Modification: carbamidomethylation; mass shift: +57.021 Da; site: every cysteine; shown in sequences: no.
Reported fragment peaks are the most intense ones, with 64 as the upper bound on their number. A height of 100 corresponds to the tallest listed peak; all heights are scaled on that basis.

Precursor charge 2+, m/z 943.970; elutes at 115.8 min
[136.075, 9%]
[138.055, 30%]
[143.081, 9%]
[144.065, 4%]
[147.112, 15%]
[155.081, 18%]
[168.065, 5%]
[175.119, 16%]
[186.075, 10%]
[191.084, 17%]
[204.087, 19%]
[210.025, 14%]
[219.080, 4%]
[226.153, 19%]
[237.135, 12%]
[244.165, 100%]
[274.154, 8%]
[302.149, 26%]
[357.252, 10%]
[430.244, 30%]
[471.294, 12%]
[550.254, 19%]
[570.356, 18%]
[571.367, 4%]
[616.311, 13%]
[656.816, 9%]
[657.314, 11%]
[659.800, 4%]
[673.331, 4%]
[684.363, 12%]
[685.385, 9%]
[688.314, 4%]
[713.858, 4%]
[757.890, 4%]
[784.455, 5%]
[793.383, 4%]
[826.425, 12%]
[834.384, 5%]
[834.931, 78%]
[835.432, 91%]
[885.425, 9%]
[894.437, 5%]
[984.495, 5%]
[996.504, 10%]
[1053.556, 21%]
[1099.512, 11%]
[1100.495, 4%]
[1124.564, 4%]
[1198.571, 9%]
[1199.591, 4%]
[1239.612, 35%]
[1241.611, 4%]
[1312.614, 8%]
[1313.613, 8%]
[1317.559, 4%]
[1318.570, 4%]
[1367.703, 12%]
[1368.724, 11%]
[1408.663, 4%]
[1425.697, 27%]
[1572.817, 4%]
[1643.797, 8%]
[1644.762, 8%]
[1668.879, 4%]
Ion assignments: 147.11 y1; 244.17 y2; 357.25 y3; 471.29 y4; 570.36 y5; 685.39 y6; 784.46 y7; 1053.56 y10; 1239.61 y12; 1367.70 y13; 684.36 y13++; 757.89 y14++; 1668.88 y16; 834.93 y16++; 219.08 b2; 834.38 b8; 1317.56 b13; 1643.80 b16; 226.15 y2-H2O; 826.43 y16-NH3++; 688.31 b7-NH3; 191.08 a2; 155.08 PG internal; 302.15 PGF internal; 430.24 PGFK internal; 616.31 PGFKGE internal; 835.43 y16++ iso1; 1318.57 b13 iso1
Candidate: SMPGFKGEGPDVDVNLPK
Probability correct: 99%
Mods: none | Bond coverage: 12 of 17 | From protein: Neuroblast differentiation-associated protein AHNAK (AHNAK, Q09666) | Protein's organism: Homo sapiens | Precursor neutral mass: 1885.925 Da | Order not fixed by the main ion series: S1-M2, P3-G4, G7-E8, G9-D11

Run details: This sample is of Homo sapiens origin. Sample conditions: material: saphenous vein tissue; clinical group: normal saphenous vein; extract: 4 M guanidine hydrochloride extract. Fragmentation method: HCD.